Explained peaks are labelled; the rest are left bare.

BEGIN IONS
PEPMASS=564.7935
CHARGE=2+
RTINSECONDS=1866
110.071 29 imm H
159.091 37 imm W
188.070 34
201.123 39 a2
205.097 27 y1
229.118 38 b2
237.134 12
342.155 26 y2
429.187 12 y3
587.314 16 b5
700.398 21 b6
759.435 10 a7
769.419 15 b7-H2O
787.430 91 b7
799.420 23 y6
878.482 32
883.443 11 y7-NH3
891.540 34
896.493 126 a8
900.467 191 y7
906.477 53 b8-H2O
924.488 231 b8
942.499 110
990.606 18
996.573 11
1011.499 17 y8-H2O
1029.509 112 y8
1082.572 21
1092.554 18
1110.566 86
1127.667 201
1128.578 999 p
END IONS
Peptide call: VETTRISHW (very high)
Modified residues: none
Chemical formula: C50H77N15O15
Error: +0.1 ppm
Matched intensity: 79%
Bond coverage: 7 of 8
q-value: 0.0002
Neutral mass: 1127.572 Da

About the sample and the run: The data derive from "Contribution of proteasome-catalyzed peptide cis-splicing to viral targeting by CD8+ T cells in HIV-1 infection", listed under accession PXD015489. Sample: Homo sapiens. Sample conditions: strain: C8166; material: T cell line cells; treatment: HIV-1 IIIB infection; extract: HLA class I-bound peptides (W6/32 immunoprecipitation). Proteolytic digestion was not part of the sample preparation. MS instrument: Orbitrap Fusion Lumos.